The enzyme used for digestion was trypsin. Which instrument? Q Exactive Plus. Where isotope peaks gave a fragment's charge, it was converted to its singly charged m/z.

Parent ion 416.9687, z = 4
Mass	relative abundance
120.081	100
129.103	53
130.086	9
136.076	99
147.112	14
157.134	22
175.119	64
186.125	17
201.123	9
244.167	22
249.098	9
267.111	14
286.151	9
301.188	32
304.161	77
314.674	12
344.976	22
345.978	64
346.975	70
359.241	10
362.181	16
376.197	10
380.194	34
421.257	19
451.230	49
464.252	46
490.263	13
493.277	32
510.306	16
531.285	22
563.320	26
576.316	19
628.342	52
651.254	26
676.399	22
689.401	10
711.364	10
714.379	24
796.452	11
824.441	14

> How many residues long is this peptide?
It has 13 residues.

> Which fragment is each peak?
120.08 is immonium F; 136.08 is immonium Y; 304.16 is y2; 175.12 is y1; 451.23 is y3; 186.13 is b2; 824.44 is b7; 796.45 is a7; 711.36 is b6; 286.15 is y2-18

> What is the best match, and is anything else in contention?
GKYPQHLLNYFER
Confidence in the match: 99%

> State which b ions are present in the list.
b2, b6 and b7.